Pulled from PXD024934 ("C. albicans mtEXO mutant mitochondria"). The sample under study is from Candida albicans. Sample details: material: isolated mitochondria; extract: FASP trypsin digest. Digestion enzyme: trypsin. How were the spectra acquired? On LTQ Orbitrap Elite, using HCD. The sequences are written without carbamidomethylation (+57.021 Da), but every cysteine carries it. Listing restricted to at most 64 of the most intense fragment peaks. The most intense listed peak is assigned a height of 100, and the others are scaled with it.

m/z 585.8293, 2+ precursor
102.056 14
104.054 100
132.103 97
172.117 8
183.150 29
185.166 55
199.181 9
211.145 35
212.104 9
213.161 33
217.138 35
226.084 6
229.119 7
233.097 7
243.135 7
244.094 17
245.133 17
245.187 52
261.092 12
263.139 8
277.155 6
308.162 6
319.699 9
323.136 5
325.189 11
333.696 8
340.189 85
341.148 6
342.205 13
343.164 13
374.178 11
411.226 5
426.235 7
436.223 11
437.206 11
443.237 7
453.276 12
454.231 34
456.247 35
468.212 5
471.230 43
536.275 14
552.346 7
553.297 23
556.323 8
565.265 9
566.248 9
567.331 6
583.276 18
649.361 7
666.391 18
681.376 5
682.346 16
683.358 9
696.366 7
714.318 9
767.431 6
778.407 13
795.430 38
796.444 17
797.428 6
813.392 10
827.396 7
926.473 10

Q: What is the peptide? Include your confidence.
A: IVENPLEMLI
P(correct): 0.99
Lower-ranked matches: none

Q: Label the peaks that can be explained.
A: 132.103 (y1+), 245.187 (y2+), 213.161 (b2+), 342.205 (b3+), 456.247 (b4+), 553.297 (b5+), 666.391 (b6+), 795.430 (b7+), 926.473 (b8+), 536.275 (b5-NH3+), 649.361 (b6-NH3+), 778.407 (b7-NH3+), 185.166 (a2+), 767.431 (a7+), 183.150 (internal-PL-CO), 211.145 (internal-PL), 212.104 (internal-NP), 217.138 (internal-ML-CO), 226.084 (internal-EN-H2O), 229.119 (internal-VE), 233.097 (internal-EM-CO), 243.135 (internal-LE), 244.094 (internal-EN), 245.133 (internal-ML), 261.092 (internal-EM), 323.136 (internal-ENP-H2O), 325.189 (internal-NPL), 340.189 (internal-PLE), 341.148 (internal-ENP), 343.164 (internal-VEN), 374.178 (internal-LEM), 454.231 (internal-ENPL), 471.230 (internal-PLEM), 102.056 (immonium E), 104.054 (immonium M)